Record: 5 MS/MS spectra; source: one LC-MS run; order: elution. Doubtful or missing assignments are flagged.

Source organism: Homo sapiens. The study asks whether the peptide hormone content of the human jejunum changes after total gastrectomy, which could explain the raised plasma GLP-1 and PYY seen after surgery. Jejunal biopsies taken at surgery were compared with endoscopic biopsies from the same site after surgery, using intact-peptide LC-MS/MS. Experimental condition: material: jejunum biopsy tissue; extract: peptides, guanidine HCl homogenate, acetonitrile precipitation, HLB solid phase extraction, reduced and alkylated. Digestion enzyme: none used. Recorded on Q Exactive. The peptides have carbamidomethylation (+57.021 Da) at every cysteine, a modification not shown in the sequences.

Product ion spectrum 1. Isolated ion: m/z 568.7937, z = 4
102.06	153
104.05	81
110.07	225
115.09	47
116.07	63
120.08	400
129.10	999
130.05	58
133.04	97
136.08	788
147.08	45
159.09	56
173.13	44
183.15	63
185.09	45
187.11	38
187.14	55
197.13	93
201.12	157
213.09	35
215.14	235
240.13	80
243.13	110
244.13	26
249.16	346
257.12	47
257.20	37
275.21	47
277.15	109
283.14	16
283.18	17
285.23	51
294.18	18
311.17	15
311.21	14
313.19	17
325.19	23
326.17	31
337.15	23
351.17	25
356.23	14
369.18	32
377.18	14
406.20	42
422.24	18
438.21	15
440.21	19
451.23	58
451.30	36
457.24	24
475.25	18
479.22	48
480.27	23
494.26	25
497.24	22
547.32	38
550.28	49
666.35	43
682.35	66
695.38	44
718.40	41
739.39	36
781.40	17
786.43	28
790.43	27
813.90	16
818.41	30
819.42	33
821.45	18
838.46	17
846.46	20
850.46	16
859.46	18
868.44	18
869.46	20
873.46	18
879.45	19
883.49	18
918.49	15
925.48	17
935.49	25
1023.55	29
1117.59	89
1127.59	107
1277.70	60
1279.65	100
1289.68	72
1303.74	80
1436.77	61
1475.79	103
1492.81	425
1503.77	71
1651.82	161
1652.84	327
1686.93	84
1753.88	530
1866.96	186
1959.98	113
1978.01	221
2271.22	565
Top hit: YLELTCGDQVCRQVFKKK
Probability correct: 90%
Mods: only the fixed ones | Error: -2.1 ppm | Neutral mass: 2271.146 Da
Ion assignments: 102.06 -> E immonium; 120.08 -> F immonium; 129.10 -> y1-H2O; 133.04 -> C(cam) immonium; 136.08 -> Y immonium; 187.14 -> internal LT-CO; 197.13 -> internal LT-H2O; 215.14 -> internal LT; 243.13 -> internal LE; 249.16 -> a2; 257.20 -> y2-H2O; 275.21 -> y2; 277.15 -> b2; 406.20 -> b3; 547.32 -> y8++; 718.40 -> y11++; 818.41 -> y13-NH3++; 868.44 -> y14-H2O++; 925.48 -> y15-NH3++; 1303.74 -> y10-NH3; 1475.79 -> y12-NH3; 1492.81 -> y12; 1652.84 -> y13; 1753.88 -> y14; 1866.96 -> y15; 1978.01 -> y16-H2O

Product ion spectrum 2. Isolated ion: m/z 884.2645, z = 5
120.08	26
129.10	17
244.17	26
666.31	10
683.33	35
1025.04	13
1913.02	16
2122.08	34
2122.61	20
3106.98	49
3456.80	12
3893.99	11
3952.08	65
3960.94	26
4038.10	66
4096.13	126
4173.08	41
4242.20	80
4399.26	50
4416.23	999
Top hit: no peptide assigned
Neutral mass: 4416.286 Da

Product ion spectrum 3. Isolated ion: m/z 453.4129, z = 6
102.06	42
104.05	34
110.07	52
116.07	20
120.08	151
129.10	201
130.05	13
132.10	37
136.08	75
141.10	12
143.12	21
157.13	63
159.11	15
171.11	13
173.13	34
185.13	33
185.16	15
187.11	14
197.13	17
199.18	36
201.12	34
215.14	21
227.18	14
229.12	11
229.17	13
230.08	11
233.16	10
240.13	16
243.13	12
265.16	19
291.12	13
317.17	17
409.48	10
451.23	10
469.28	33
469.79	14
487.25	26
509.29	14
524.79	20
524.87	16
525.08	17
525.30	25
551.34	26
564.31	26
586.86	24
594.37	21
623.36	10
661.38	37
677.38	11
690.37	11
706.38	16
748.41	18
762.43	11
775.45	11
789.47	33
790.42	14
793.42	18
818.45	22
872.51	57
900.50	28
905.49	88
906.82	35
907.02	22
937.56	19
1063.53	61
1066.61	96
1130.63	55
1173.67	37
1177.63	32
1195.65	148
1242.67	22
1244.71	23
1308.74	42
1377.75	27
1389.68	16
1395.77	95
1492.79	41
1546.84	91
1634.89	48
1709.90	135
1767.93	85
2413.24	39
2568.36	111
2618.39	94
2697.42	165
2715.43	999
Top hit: PGSPRKPPMDEKSLEEARKIFRF
Probability correct: 90%
Mods: none | Error: +0.4 ppm | Neutral mass: 2714.434 Da
Ion assignments: 102.06 -> E immonium; 104.05 -> M immonium; 120.08 -> F immonium; 525.30 -> y8-NH3++; 623.36 -> b6; 762.43 -> y12++; 818.45 -> y13-NH3++; 937.56 -> y7; 1063.53 -> b10; 1066.61 -> y8; 1177.63 -> y9-H2O; 1195.65 -> y9; 1308.74 -> y10; 1377.75 -> y11-H2O; 1389.68 -> b13-H2O; 1395.77 -> y11; 1634.89 -> y13-H2O; 1767.93 -> y14; 2618.39 -> y22; 2715.43 -> precursor

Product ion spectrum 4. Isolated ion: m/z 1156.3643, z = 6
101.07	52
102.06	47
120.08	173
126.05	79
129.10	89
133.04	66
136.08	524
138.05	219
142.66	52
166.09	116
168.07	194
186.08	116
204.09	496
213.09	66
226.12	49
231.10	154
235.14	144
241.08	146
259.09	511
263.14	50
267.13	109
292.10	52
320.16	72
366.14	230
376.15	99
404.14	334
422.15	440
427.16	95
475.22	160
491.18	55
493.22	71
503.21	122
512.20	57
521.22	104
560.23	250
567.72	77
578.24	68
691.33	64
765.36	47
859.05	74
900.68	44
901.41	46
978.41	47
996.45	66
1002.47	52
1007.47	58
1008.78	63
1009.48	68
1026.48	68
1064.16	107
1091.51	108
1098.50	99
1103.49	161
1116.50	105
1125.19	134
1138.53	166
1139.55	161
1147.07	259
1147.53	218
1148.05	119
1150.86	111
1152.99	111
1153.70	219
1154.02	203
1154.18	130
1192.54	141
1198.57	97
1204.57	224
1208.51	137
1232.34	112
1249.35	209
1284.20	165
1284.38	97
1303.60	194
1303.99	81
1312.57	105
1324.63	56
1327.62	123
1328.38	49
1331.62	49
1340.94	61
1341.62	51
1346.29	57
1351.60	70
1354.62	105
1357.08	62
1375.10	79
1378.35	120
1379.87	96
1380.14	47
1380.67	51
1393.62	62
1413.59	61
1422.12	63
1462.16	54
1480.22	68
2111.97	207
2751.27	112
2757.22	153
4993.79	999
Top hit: not identified
Neutral mass: 6932.142 Da

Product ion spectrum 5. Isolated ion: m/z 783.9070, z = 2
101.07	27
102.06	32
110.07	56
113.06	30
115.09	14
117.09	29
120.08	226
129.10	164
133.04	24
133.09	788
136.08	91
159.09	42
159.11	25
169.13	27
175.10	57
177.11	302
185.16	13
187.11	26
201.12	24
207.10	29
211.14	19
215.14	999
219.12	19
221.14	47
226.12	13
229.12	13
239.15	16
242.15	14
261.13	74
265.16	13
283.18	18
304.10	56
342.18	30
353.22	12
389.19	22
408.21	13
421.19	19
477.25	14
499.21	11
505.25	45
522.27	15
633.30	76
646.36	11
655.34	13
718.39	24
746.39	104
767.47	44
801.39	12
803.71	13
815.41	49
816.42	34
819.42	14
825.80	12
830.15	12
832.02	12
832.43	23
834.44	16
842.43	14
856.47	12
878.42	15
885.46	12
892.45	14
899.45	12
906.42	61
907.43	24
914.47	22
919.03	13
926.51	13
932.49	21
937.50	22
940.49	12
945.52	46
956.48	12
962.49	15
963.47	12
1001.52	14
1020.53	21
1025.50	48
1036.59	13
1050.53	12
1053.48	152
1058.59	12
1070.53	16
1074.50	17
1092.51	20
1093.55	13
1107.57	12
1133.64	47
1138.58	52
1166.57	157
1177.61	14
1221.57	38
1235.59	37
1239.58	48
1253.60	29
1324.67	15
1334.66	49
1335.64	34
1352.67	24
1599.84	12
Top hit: unidentified
Neutral mass: 1565.799 Da